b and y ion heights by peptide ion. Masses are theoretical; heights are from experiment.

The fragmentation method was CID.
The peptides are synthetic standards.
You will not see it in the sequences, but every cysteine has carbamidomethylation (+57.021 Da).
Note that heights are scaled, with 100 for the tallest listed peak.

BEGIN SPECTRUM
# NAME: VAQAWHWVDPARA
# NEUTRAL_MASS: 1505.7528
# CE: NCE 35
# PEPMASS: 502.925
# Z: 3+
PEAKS
171.113=8 <b2>; 207.627=3 <y4^2>; 265.140=9 <y5^2>; 299.171=7 <b3>
317.193=2 <y3>; 347.177=2 <b6^2>; 370.208=6 <b4>; 407.714=2 <y7^2>
414.246=27 <y4>; 440.217=43 <b7^2>; 476.243=14 <y8^2>; 489.751=12 <b8^2>
529.273=18 <y5>; 547.264=16 <b9^2>; 556.288=2 <b5>; 569.283=17 <y9^2>
595.791=2 <b10^2>; 604.802=66 <y10^2>; 628.341=4 <y6>; 668.831=100 <y11^2>
693.347=2 <b6>; 704.349=37 <y12^2>; 709.360=5 <b12^2>; 814.421=2 <y7>
879.426=1 <b7>; 978.494=1 <b8>
END SPECTRUM

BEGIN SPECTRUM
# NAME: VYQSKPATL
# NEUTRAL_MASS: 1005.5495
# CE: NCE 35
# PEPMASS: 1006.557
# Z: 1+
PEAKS
391.198=74 <b3>; 401.239=14 <y4>; 478.230=86 <b4>; 529.334=29 <y5>
606.325=73 <b5>; 616.366=33 <y6>; 703.377=13 <b6>; 744.425=12 <y7>
774.414=35 <b7>; 875.462=100 <b8>; 907.488=5 <y8>
END SPECTRUM

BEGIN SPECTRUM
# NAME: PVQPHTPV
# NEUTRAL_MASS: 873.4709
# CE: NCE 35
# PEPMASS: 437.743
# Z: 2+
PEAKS
197.128=42 <b2>; 215.139=100 <y2>; 280.153=2 <b5^2>; 316.187=19 <y3>
325.187=54 <b3>; 330.677=14 <b6^2>; 339.682=3 <y6^2>; 379.203=36 <b7^2>
389.216=4 <y7^2>; 422.240=4 <b4>; 453.246=9 <y4>; 550.298=45 <y5>
559.299=18 <b5>; 660.346=84 <b6>; 678.357=47 <y6>; 757.399=2 <b7>
777.425=5 <y7>
END SPECTRUM

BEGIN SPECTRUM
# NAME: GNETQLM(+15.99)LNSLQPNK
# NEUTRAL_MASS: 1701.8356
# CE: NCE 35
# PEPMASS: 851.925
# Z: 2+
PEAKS
261.156=3 <y2>; 301.114=1 <b3>; 358.208=100 <y3>; 402.162=2 <b4>
486.267=20 <y4>; 530.221=4 <b5>; 599.351=8 <y5>; 643.305=10 <b6>
651.348=2 <y11^2>; 686.383=27 <y6>; 701.872=14 <y12^2>; 766.393=3 <y13^2>
790.340=11 <b7>; 800.426=37 <y7>; 903.424=11 <b8>; 913.510=33 <y8>
1017.467=9 <b9>; 1060.546=42 <y9>; 1104.499=5 <b10>; 1173.630=33 <y10>
1217.583=22 <b11>; 1301.688=11 <y11>; 1345.642=90 <b12>; 1402.736=6 <y12>
1556.737=4 <b14>
END SPECTRUM

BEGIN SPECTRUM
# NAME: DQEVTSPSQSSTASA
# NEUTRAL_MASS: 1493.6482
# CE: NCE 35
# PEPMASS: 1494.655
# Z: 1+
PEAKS
651.294=3 <y7>; 660.284=4 <b6>; 738.326=2 <y8>; 757.336=1 <b7>
835.379=100 <y9>; 844.368=2 <b8>; 922.411=36 <y10>; 972.427=16 <b9>
1023.459=33 <y11>; 1059.459=13 <b10>; 1122.527=11 <y12>; 1146.491=5 <b11>
1247.539=14 <b12>; 1251.570=7 <y13>; 1318.576=63 <b13>; 1379.629=2 <y14>
1405.608=35 <b14>
END SPECTRUM

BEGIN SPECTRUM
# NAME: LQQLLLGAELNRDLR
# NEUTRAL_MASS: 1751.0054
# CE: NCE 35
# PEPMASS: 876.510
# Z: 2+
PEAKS
288.203=24 <y2>; 370.208=3 <b3>; 403.230=2 <y3>; 483.293=2 <b4>
578.825=1 <y10^2>; 596.377=3 <b5>; 635.367=2 <y11^2>; 691.909=2 <y12^2>
709.461=3 <b6>; 755.939=3 <y13^2>; 786.458=5 <y6>; 819.968=2 <y14^2>
837.519=2 <b8>; 966.562=1 <b9>; 1043.559=3 <y9>; 1156.643=3 <y10>
1349.790=2 <b12>; 1464.817=100 <b13>; 1577.901=6 <b14>
END SPECTRUM

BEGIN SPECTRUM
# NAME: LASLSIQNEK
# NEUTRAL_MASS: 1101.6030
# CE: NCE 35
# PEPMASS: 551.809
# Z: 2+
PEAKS
185.128=19 <b2>; 272.160=13 <b3>; 276.155=2 <y2>; 385.245=9 <b4>
390.198=26 <y3>; 459.748=31 <y8^2>; 472.277=11 <b5>; 495.267=6 <y9^2>
518.257=35 <y4>; 585.361=7 <b6>; 631.341=37 <y5>; 713.419=9 <b7>
718.373=100 <y6>; 827.462=2 <b8>; 831.457=20 <y7>; 918.489=83 <y8>
956.505=6 <b9>; 989.526=4 <y9>
END SPECTRUM

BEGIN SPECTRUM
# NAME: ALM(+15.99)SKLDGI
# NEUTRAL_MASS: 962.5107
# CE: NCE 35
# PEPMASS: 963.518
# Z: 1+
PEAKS
332.164=4 <b3>; 419.196=8 <b4>; 545.329=6 <y5>; 547.291=17 <b5>
632.361=24 <y6>; 660.375=40 <b6>; 775.402=100 <b7>; 779.397=14 <y7>
832.423=45 <b8>; 892.481=2 <y8>
END SPECTRUM

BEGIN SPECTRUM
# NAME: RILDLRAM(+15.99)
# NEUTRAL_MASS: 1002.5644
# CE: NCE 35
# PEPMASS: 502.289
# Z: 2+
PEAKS
237.090=4 <y2>; 253.641=11 <y4^2>; 270.192=11 <b2>; 367.697=4 <y6^2>
383.277=18 <b3>; 384.248=25 <b6^2>; 419.767=7 <b7^2>; 498.303=29 <b4>
506.276=100 <y4>; 611.388=7 <b5>; 847.471=7 <y7>
END SPECTRUM

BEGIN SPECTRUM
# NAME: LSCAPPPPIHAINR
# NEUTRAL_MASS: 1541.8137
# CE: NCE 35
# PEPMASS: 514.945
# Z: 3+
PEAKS
361.154=3 <b3>; 432.191=13 <b4>; 459.269=3 <y8^2>; 507.796=3 <y9^2>
556.322=100 <y10^2>; 591.841=9 <y11^2>; 671.856=6 <y12^2>; 715.372=2 <y13^2>
END SPECTRUM

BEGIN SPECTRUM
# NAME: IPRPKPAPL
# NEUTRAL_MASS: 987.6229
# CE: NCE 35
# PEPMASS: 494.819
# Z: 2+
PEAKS
229.155=70 <y2>; 300.192=2 <y3>; 345.227=11 <b6^2>; 367.245=8 <b3>
380.745=6 <b7^2>; 389.750=4 <y7^2>; 397.245=8 <y4>; 429.271=28 <b8^2>
438.277=62 <y8^2>; 464.298=3 <b4>; 592.393=25 <b5>; 622.392=7 <y6>
689.446=4 <b6>; 760.483=100 <b7>; 778.493=2 <y7>; 857.536=4 <b8>
875.546=4 <y8>
END SPECTRUM